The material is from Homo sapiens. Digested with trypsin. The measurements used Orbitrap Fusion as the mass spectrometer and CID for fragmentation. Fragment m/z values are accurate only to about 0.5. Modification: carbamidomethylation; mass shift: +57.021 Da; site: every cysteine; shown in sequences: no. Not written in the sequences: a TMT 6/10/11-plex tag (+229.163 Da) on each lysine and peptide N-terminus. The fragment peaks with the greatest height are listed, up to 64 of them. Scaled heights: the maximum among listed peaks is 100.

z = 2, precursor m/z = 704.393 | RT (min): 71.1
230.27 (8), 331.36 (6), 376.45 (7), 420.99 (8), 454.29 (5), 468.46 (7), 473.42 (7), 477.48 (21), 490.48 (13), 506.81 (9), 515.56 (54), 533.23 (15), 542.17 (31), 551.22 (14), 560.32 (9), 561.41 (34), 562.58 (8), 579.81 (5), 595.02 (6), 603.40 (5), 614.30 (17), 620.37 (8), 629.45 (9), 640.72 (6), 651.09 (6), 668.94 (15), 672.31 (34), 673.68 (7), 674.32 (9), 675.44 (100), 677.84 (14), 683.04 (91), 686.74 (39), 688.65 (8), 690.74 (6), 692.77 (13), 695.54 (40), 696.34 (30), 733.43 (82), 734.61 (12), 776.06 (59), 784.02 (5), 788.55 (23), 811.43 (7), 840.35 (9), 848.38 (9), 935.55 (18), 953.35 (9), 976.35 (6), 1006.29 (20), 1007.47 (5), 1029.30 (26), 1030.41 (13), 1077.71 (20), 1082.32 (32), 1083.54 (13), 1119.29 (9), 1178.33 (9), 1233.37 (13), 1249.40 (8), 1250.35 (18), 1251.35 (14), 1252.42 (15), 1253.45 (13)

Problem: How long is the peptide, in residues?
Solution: Its length is 10 residues.

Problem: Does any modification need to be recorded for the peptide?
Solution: None.

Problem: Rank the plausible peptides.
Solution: TTQDLFAINR [0.99]

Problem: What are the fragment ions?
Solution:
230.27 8 n/a
331.36 6 b1
376.45 7 n/a
420.99 8 n/a
454.29 5 n/a
468.46 7 n/a
473.42 7 y4
477.48 21 n/a
490.48 13 n/a
506.81 9 n/a
515.56 54 n/a
533.23 15 n/a
542.17 31 n/a
551.22 14 n/a
560.32 9 b3
561.41 34 n/a
562.58 8 n/a
579.81 5 n/a
595.02 6 n/a
603.40 5 y5-NH3
614.30 17 n/a
620.37 8 y5
629.45 9 n/a
640.72 6 n/a
651.09 6 n/a
668.94 15 n/a
672.31 34 n/a
673.68 7 n/a
674.32 9 n/a
675.44 100 b4
677.84 14 n/a
683.04 91 n/a
686.74 39 n/a
688.65 8 n/a
690.74 6 n/a
692.77 13 n/a
695.54 40 prec-H2O++
696.34 30 n/a
733.43 82 y6
734.61 12 y6 13C
776.06 59 n/a
784.02 5 n/a
788.55 23 b5
811.43 7 n/a
840.35 9 n/a
848.38 9 y7
935.55 18 b6
953.35 9 n/a
976.35 6 n/a
1006.29 20 n/a
1007.47 5 n/a
1029.30 26 n/a
1030.41 13 n/a
1077.71 20 y9
1082.32 32 n/a
1083.54 13 n/a
1119.29 9 n/a
1178.33 9 n/a
1233.37 13 n/a
1249.40 8 n/a
1250.35 18 n/a
1251.35 14 n/a
1252.42 15 n/a
1253.45 13 n/a